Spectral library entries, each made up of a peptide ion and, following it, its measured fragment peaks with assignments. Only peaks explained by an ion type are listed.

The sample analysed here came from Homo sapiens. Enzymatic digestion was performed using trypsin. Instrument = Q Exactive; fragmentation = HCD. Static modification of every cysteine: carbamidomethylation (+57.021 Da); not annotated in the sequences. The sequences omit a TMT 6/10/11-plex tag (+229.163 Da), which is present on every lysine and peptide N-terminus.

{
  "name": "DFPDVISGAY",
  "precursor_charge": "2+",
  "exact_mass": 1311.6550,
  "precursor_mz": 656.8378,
  "mzs": [117.07, 120.08, 136.08, 145.06, 182.08, 183.11, 201.12, 213.09, 216.10, 230.17, 253.12, 345.20, 464.27, 492.27, 589.32, 704.35, 775.42, 803.42, 916.50, 1060.55],
  "intensities": [2, 12, 24, 11, 22, 5, 3, 3, 7, 13, 6, 13, 7, 19, 2, 100, 7, 59, 5, 3],
  "ion": ["int SG-CO", "F immonium", "Y immonium", "int SG", "y1", "int IS-H2O", "int IS", "int PD", "int SGA", "cleaved tag", "y2", "b1", "a2", "b2", "b3", "b4", "a5", "b5", "b6", "b8"]
}
Certainty: 0.99